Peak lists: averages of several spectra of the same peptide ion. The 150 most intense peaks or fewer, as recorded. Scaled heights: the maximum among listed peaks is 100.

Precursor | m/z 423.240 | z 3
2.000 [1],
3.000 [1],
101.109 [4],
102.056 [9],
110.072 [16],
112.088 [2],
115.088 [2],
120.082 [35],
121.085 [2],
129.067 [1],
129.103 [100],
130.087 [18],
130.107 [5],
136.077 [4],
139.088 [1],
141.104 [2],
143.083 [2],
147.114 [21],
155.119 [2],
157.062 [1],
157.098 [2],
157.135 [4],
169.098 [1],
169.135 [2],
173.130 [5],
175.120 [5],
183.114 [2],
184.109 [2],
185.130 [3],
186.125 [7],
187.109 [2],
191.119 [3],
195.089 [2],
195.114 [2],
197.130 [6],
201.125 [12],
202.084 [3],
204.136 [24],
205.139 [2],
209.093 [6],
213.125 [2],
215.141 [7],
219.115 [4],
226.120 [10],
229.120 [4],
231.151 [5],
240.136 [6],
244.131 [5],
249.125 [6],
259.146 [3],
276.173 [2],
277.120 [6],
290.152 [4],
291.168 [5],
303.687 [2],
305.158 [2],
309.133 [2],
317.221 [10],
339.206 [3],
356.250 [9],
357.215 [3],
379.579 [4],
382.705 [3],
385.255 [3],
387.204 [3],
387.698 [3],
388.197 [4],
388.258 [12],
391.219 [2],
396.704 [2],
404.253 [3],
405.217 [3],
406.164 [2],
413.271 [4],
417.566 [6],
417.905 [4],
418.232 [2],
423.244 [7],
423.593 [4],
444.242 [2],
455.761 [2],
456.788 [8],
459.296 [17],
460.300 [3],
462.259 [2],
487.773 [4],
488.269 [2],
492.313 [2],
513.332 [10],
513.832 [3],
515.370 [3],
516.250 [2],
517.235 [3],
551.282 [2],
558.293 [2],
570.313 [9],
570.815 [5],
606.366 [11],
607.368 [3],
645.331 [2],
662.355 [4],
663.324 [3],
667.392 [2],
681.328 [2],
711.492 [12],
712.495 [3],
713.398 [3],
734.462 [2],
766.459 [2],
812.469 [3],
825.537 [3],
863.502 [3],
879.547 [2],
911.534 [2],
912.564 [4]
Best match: KFEEKFAALGK - firm, 99%
Modified residues: none; Chemical formula: C60H94N14O16; Matched intensity: 56%; Bonds covered: 10 of 10; Protein match: 2,3-bisphosphoglycerate-independent phosphoglycerate mutase (gpmI, P37689); Protein's organism: Escherichia coli; Stretches of unproven order: none
Peak labels: y1-H2O 129.103 | imm F 120.082 | y2 204.136 | y1 147.114 | y1-NH3 130.087 | y5 459.296 | y4 388.258 | y6 606.366 | y3 317.221 | y10++ 570.313 | imm E 102.056 | y2-H2O 186.125 | precursor+++ 423.244 | precursor-NH3+++ 417.566 | y1-H2O 13C 130.107 | y10++ 13C 570.815 | y9-H2O++ 487.773 | precursor-NH3+++ 13C 417.905 | internal-FAA 290.152 | a1 101.109 | b5 662.355 | b3 405.217 | b2-NH3 259.146 | y8 863.502 | y5 13C 460.300 | y6 13C 607.368 | b3-H2O 387.204 | b4-NH3 517.235 | b4-H2O 516.250 | y2-NH3 187.109 | y9-H2O++ 13C 488.269 | imm F 13C 121.085 | internal-FEE 406.164 | b6-NH3++ 396.704 | y7 734.462 | b2 276.173 | y6++ 303.687 | b5-NH3 645.331 | y2 13C 205.139

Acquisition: Material from Escherichia coli was analysed. The peptide ions were fragmented by HCD.